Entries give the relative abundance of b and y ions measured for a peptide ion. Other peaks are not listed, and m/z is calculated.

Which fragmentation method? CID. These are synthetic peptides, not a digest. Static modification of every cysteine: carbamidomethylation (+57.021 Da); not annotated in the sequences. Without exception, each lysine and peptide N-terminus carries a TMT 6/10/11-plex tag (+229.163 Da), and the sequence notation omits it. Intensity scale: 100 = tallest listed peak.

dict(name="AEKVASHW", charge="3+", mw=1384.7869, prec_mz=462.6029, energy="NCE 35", data=[(205.097,12,"y1"),(342.156,7,"y2"),(394.258,39,"b3++"),(429.188,4,"y3"),(430.250,5,"b2"),(443.792,13,"b4++"),(478.779,2,"y6++"),(479.310,44,"b5++"),(500.225,1,"y4"),(522.826,91,"b6++"),(591.356,100,"b7++"),(599.294,2,"y5"),(1044.645,1,"b6")])

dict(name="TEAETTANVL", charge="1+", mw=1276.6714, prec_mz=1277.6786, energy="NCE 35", data=[(460.260,5,"b2"),(531.298,5,"b3"),(660.340,14,"b4"),(761.388,12,"b5"),(818.425,4,"y8"),(862.436,15,"b6"),(933.473,21,"b7"),(1047.516,57,"b8"),(1146.584,100,"b9")])

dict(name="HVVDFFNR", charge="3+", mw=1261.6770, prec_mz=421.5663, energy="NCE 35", data=[(175.119,2,"y1"),(184.118,1,"b1++"),(233.652,17,"b2++"),(283.187,37,"b3++"),(289.162,8,"y2"),(292.153,9,"y4++"),(340.700,52,"b4++"),(349.666,3,"y5++"),(367.229,51,"b1"),(399.201,20,"y6++"),(414.234,5,"b5++"),(436.230,30,"y3"),(448.735,2,"y7++"),(466.298,82,"b2"),(487.768,2,"b6++"),(544.790,2,"b7++"),(565.366,9,"b3"),(583.299,36,"y4"),(680.393,14,"b4"),(698.326,100,"y5"),(797.394,9,"y6"),(827.461,1,"b5")])

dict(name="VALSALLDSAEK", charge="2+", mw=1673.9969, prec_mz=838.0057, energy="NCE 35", data=[(329.239,18,"b1"),(376.276,21,"y1"),(400.276,24,"b2"),(505.318,13,"y2"),(513.360,24,"b3"),(576.355,11,"y3"),(600.392,20,"b4"),(663.387,100,"y4"),(671.429,27,"b5"),(778.414,33,"y5"),(784.513,42,"b6"),(891.498,30,"y6"),(897.597,23,"b7"),(1004.583,24,"y7"),(1012.624,71,"b8"),(1075.620,18,"y8"),(1099.656,8,"b9"),(1162.652,32,"y9"),(1170.693,5,"b10"),(1275.736,13,"y10"),(1299.736,10,"b11"),(1346.773,23,"y11")])

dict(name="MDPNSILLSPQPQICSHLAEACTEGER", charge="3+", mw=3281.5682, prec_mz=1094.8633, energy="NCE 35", data=[(361.211,8,"b1"),(376.156,14,"y6++"),(476.238,43,"b2"),(490.226,3,"y4"),(568.256,3,"y10++"),(573.290,1,"b3"),(591.273,5,"y5"),(636.786,3,"y11++"),(680.302,3,"y12++"),(687.333,6,"b4"),(751.304,17,"y6"),(760.317,8,"y13++"),(774.365,13,"b5"),(816.859,8,"y14++"),(822.341,36,"y7"),(880.888,3,"y15++"),(887.449,25,"b6"),(929.415,100,"y16++"),(951.384,25,"y8"),(993.444,10,"y17++"),(1000.534,39,"b7"),(1022.421,57,"y9"),(1041.970,47,"y18++"),(1074.543,56,"b17++"),(1085.486,6,"y19++"),(1113.618,39,"b8"),(1131.085,21,"b18++"),(1135.505,26,"y10"),(1142.028,5,"y20++"),(1166.603,12,"b19++"),(1198.570,14,"y21++"),(1200.650,49,"b9"),(1231.125,5,"b20++"),(1255.112,5,"y22++"),(1266.643,10,"b21++"),(1272.564,13,"y11"),(1297.702,3,"b10"),(1298.628,6,"y23++"),(1346.658,8,"b22++"),(1355.650,3,"y24++"),(1359.596,14,"y12"),(1397.182,6,"b23++"),(1404.176,51,"y25++"),(1425.761,35,"b11"),(1461.703,10,"b24++"),(1490.214,1,"b25++"),(1519.626,29,"y13"),(1522.814,6,"b12"),(1554.735,6,"b26++"),(1632.710,5,"y14"),(1650.872,3,"b13"),(1760.769,3,"y15"),(1763.956,5,"b14"),(1857.822,13,"y16")])

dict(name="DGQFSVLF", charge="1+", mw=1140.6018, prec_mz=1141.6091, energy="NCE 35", data=[(345.197,4,"b1"),(402.219,2,"b2"),(530.277,14,"b3"),(677.346,21,"b4"),(764.378,56,"b5"),(797.419,1,"y7"),(863.446,82,"b6"),(976.530,100,"b7")])

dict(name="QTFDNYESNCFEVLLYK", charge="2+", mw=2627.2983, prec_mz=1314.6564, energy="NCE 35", data=[(376.276,6,"y1"),(459.276,7,"b2"),(539.339,43,"y2"),(606.345,12,"b3"),(652.423,41,"y3"),(721.372,100,"b4"),(751.400,2,"y10++"),(765.507,45,"y4"),(815.921,1,"y11++"),(835.415,30,"b5"),(864.576,32,"y5"),(897.453,3,"y12++"),(954.474,6,"y13++"),(993.618,18,"y6"),(998.478,33,"b6"),(1011.988,5,"y14++"),(1085.522,3,"y15++"),(1127.521,55,"b7"),(1140.687,24,"y7"),(1214.553,23,"b8"),(1328.596,13,"b9"),(1414.760,11,"y9"),(1488.626,11,"b10"),(1501.792,39,"y10"),(1630.835,20,"y11"),(1635.695,10,"b11"),(1764.737,27,"b12"),(1793.898,12,"y12"),(1863.806,25,"b13"),(1907.941,45,"y13"),(1976.890,22,"b14")])

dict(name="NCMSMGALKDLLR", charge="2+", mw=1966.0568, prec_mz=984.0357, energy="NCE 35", data=[(288.203,2,"y2"),(344.213,12,"b1"),(401.287,62,"y3"),(504.244,17,"b2"),(516.314,10,"y4"),(623.381,6,"y9++"),(635.284,21,"b3"),(722.316,21,"b4"),(726.382,8,"b9++"),(732.417,2,"y11++"),(783.896,50,"b10++"),(812.433,17,"y12++"),(840.438,35,"b11++"),(853.357,23,"b5"),(873.572,15,"y5"),(896.980,67,"b12++"),(910.378,21,"b6"),(1057.693,15,"y7"),(1094.499,17,"b8"),(1114.715,40,"y8"),(1245.755,21,"y9"),(1332.787,38,"y10"),(1451.757,19,"b9"),(1463.828,19,"y11"),(1566.784,100,"b10"),(1623.858,15,"y12"),(1679.868,8,"b11"),(1792.952,23,"b12")])

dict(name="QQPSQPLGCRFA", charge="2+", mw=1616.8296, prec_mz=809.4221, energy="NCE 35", data=[(358.229,35,"b1"),(393.224,2,"y3"),(410.710,1,"y7++"),(474.740,2,"y8++"),(486.287,49,"b2"),(553.255,3,"y4"),(566.782,10,"y10++"),(583.340,5,"b3"),(610.277,13,"y5"),(630.811,5,"y11++"),(670.372,13,"b4"),(691.364,43,"b10++"),(723.361,4,"y6"),(764.898,32,"b11++"),(798.431,30,"b5"),(820.413,35,"y7"),(895.484,1,"b6"),(948.472,4,"y8"),(1008.568,19,"b7"),(1035.504,8,"y9"),(1065.589,7,"b8"),(1132.557,100,"y10"),(1225.620,5,"b9"),(1260.615,27,"y11")])

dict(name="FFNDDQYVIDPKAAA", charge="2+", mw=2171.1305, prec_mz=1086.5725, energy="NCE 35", data=[(377.239,1,"b1"),(457.779,4,"y7++"),(524.307,2,"b2"),(589.387,2,"y4"),(638.350,2,"b3"),(686.440,100,"y5"),(753.377,18,"b4"),(801.467,10,"y6"),(824.923,1,"y13++"),(868.404,26,"b5"),(898.457,5,"y14++"),(914.551,12,"y7"),(971.012,8,"b12++"),(996.462,8,"b6"),(1006.530,12,"b13++"),(1013.619,7,"y8"),(1042.049,15,"b14++"),(1159.526,10,"b7"),(1176.683,3,"y9"),(1258.594,11,"b8"),(1304.741,7,"y10"),(1371.678,11,"b9"),(1419.768,7,"y11"),(1486.705,89,"b10"),(1795.906,1,"y14")])